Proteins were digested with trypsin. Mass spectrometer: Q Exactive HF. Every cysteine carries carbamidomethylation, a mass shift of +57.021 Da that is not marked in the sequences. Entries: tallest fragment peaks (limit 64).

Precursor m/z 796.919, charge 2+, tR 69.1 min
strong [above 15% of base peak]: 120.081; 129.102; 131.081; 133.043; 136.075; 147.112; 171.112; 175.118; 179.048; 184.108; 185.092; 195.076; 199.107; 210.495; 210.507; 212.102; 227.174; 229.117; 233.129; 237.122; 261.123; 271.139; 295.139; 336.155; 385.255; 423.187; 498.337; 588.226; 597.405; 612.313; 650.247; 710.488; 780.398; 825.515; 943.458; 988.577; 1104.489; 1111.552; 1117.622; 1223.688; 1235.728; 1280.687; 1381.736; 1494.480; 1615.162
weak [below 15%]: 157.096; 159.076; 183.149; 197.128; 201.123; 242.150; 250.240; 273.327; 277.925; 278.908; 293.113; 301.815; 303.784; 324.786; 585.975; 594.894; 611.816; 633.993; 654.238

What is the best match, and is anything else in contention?
NPTYEYDIVLPIR
Probability correct: 99%

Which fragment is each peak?
136.075 immonium Y; 175.118 y1; 184.108 a2; 195.076 b2-NH3; 212.102 b2; 295.139 b3-H2O; 385.255 y3; 498.337 y4; 588.226 b5-NH3; 597.405 y5; 710.488 y6; 825.515 y7; 988.577 y8; 1117.622 y9; 1280.687 y10; 1381.736 y11

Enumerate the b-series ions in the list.
b2.

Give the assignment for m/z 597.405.
The ion at m/z 597.405 is y5, corresponding to the last 5 residues (VLPIR), charge 1+.

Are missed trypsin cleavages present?
No, none.

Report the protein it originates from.
Uncharacterized protein LOC116297518 (LOC116297518, A0A6P8I943, Actinia tenebrosa), residues 136 to 148.